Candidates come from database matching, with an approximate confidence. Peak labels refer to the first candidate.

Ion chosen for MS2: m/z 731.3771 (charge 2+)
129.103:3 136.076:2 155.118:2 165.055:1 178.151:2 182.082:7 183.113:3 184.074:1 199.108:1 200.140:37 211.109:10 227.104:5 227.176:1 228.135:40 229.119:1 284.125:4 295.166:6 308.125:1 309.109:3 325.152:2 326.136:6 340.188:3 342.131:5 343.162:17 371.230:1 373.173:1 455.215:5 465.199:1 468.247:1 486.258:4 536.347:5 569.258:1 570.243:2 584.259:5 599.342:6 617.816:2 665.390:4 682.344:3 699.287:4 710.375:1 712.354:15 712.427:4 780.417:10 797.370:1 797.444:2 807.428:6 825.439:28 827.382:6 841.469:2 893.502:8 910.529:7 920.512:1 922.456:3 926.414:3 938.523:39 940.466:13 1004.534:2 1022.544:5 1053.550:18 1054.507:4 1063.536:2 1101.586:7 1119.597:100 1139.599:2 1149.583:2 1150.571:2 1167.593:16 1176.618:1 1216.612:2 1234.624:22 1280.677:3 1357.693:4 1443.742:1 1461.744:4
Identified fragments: 136.08 [imm. Y]; 182.08 [y1]; 199.11 [int(PE-CO)]; 200.14 [a2]; 211.11 [b2-NH3]; 227.10 [int(PE)]; 227.18 [int(LL)]; 228.14 [b2]; 229.12 [int(LD)]; 295.17 [y2]; 325.15 [b3-H2O]; 326.14 [b3-NH3]; 340.19 [int(PEI)]; 342.13 [int(DPE)]; 343.16 [b3]; 371.23 [int(EKL)]; 373.17 [int(DEK)]; 455.22 [int(LDPE)]; 486.26 [int(IDEK)]; 536.35 [y4]; 569.26 [b5]; 584.26 [int(PEIDE)]; 617.82 [y10++]; 665.39 [y5]; 682.34 [b6]; 712.35 [int(PEIDEK)]; 780.42 [y6]; 797.37 [b7]; 893.50 [y7]; 926.41 [b8]; 1004.53 [y8-H2O]; 1022.54 [y8]; 1054.51 [b9]; 1101.59 [y9-H2O]; 1119.60 [y9]; 1139.60 [a10]; 1149.58 [b10-H2O]; 1150.57 [b10-NH3]; 1167.59 [b10]; 1216.61 [y10-H2O]; 1234.62 [y10]; 1280.68 [b11]; 1461.74 [p]
Matches:
#1 NLDPEIDEKLLY | secure
Molecular formula: C66H104N14O23; Theoretical neutral mass: 1460.7399 Da; Precursor mass error: -0.2 ppm; Explained intensity: 69%; Bonds covered: 10 of 11; Species: Homo sapiens; Measured neutral mass: 1460.740 Da; Stretches of unproven order: N1-L2

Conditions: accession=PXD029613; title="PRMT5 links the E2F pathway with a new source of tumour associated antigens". This sample is of Homo sapiens origin. HLA class I complexes immunoprecipitated with W6/32 antibody, eluted with acetic acid, peptides separated on ProSwift RP-1S into two pooled fractions (even/odd), label-free, Orbitrap Fusion Lumos. No enzymatic digestion preceded the measurement of these peptides. Instrument | Orbitrap Fusion Lumos.